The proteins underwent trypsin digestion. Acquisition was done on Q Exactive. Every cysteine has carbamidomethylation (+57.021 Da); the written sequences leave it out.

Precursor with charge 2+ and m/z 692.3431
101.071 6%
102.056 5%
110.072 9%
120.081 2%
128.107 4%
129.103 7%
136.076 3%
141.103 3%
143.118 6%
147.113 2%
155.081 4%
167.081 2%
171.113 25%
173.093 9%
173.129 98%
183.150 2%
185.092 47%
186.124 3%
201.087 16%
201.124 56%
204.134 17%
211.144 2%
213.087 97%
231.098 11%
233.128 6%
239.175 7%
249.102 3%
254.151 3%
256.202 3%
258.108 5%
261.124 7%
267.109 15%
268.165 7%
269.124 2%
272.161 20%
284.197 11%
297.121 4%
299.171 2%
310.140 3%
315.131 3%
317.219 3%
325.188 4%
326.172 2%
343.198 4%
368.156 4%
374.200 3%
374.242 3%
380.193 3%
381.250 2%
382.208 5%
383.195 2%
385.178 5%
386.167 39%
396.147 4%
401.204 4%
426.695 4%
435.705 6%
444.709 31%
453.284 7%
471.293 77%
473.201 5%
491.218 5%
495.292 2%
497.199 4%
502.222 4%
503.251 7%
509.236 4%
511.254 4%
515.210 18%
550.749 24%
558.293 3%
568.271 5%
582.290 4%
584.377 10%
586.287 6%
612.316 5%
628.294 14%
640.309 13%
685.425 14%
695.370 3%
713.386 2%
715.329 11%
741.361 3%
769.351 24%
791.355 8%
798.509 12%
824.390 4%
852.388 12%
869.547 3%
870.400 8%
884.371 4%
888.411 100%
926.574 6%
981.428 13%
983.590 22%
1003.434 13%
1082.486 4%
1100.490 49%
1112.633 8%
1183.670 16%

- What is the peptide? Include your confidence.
  LGIPDPYLEHET
ID confidence: 0.99

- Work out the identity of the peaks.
  102.056 (y1-H2O) | 110.072 (immonium H) | 136.076 (immonium Y) | 143.118 (a2) | 171.113 (b2) | 231.098 (y2-H2O) | 256.202 (a3) | 268.165 (int. GIP) | 284.197 (b3) | 310.140 (int. PDP) | 326.172 (int. IPD) | 368.156 (y3-H2O) | 380.193 (int. LEH) | 381.250 (b4) | 383.195 (int. GIPD) | 386.167 (y3) | 435.705 (y7-H2O^2) | 444.709 (y7^2) | 473.201 (int. PDPY) | 497.199 (y4-H2O) | 502.222 (y8^2) | 503.251 (int. PYLE) | 509.236 (int. LEHE) | 515.210 (y4) | 550.749 (y9^2) | 628.294 (y5) | 640.309 (int. PYLEH) | 715.329 (int. PDPYLE) | 769.351 (int. PYLEHE) | 791.355 (y6) | 870.400 (y7-H2O) | 888.411 (y7) | 1003.434 (y8) | 1082.486 (y9-H2O) | 1100.490 (y9)
Probable second peptide in the scan: TVAEGGALTLPGIGK, charge 2, m/z 692.40; its peaks: 147.113 (y1) | 201.124 (b2) | 204.134 (y2) | 272.161 (b3) | 317.219 (y3) | 374.242 (y4) | 401.204 (b4) | 471.293 (y5) | 584.377 (y6) | 586.287 (b7) | 685.425 (y7) | 798.509 (y8) | 869.547 (y9) | 926.574 (y10) | 983.590 (y11) | 1112.633 (y12) | 1183.670 (y13)